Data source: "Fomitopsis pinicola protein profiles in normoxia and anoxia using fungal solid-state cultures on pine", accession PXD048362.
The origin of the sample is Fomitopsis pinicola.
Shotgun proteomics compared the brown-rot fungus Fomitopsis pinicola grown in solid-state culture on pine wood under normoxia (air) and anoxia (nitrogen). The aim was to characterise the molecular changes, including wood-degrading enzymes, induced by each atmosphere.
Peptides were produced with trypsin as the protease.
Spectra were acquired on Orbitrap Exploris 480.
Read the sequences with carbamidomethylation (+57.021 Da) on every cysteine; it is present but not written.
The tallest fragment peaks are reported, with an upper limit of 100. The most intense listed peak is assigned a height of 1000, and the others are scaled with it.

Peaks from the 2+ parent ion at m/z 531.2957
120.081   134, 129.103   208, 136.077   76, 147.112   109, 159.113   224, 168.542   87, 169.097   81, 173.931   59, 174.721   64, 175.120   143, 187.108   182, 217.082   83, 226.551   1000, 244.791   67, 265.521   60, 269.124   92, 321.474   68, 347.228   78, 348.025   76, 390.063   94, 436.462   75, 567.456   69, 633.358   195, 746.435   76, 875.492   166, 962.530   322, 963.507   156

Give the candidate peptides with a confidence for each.
  VSELNATSLK [very strong, 99%]

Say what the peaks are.
| m/z | ion |
|---|---|
| 129.103 | y1-H2O |
| 147.112 | y1 |
| 159.113 | a2 |
| 169.097 | b2-H2O |
| 187.108 | b2 |
| 347.228 | y3 |
| 633.358 | y6 |
| 746.435 | y7 |
| 875.492 | y8 |
| 962.530 | y9 |

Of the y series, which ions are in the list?
y1, y3, y6, y7, y8 and y9.

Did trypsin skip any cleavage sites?
It has none.